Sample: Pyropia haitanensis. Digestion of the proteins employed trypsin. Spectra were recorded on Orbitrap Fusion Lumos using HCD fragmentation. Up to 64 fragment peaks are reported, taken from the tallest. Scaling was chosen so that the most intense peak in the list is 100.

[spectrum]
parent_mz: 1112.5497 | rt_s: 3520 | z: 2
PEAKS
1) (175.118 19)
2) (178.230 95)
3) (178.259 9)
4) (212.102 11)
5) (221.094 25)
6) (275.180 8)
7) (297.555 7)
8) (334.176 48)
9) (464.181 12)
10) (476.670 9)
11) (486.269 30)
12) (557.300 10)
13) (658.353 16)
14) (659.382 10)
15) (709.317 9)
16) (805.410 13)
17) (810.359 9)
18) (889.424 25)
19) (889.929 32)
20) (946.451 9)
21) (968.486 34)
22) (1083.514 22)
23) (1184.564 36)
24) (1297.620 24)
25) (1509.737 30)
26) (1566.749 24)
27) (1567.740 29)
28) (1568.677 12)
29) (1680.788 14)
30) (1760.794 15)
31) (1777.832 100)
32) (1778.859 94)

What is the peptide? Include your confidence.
{"YGIIPNGPDLTDYFTAPVDR": "99%"}

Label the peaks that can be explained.
175.118: y1; 212.102: int(PN); 221.094: b2; 334.176: b3; 486.269: y4; 557.300: y5; 658.353: b6; 805.410: y7; 889.424: y16^2; 889.929: y16^2 13C; 968.486: y8; 1083.514: y9; 1184.564: y10; 1297.620: y11; 1509.737: y13; 1566.749: b14; 1567.740: b14 13C; 1680.788: y15; 1760.794: y16-NH3; 1777.832: y16